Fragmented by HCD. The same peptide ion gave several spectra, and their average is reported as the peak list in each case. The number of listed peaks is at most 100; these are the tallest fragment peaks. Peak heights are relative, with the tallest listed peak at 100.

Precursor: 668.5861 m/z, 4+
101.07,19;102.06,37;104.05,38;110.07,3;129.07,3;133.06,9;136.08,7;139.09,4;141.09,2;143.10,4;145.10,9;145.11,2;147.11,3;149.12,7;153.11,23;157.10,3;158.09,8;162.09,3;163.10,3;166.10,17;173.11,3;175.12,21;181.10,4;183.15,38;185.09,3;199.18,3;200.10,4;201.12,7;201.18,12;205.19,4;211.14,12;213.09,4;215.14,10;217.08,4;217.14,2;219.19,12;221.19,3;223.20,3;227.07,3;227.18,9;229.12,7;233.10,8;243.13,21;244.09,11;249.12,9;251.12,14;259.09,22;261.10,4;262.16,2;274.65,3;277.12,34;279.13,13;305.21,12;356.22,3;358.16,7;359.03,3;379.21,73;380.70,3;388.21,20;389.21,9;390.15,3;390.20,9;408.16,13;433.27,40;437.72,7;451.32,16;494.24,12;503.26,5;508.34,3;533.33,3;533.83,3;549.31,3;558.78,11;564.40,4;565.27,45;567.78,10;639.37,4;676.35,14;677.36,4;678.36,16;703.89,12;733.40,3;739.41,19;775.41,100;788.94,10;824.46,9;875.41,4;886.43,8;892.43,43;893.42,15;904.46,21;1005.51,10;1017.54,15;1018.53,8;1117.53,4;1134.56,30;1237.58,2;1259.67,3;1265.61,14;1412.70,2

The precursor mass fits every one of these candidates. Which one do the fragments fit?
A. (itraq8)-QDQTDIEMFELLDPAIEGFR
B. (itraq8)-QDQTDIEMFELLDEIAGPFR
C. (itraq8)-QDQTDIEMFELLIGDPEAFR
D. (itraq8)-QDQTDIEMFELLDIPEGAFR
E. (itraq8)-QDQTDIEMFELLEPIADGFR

E ((itraq8)-QDQTDIEMFELLEPIADGFR).

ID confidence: confident
Peaks accounted for:
  175.12 y_1
  379.21 y_3
  494.24 y_4
  565.27 y_5
  678.36 y_6
  775.41 y_7
  388.21 y_7²⁺
  904.46 y_8
  1017.54 y_9
  1259.67 y_11
  433.27 b_1
  676.35 b_3
  892.43 b_5
  1005.51 b_6
  1134.56 b_7
  1265.61 b_8
  158.09 y_1-NH3
  886.43 y_8-H2O
  875.41 b_5-NH3
  1117.53 b_7-NH3
  183.15 PI-CO internal
  199.18 LL-CO internal
  201.12 DI-CO internal
  211.14 PI internal
  215.14 IE-CO internal
  217.08 TD internal
  227.18 LL internal
  229.12 DI internal
  233.10 EM-CO internal
  243.13 IE internal
  244.09 DQ internal
  249.12 FE-CO internal
  261.10 EM internal
  277.12 FE internal
  356.22 ELL internal
  358.16 DIE internal
  390.15 EMF-H2O internal
  390.20 FEL internal
  408.16 EMF internal
  101.07 imm. Q
  102.06 imm. E
  104.05 imm. M
  305.21 whole tag
  677.36 b_3 isotope
  893.42 b_5 isotope
  1018.53 y_9 isotope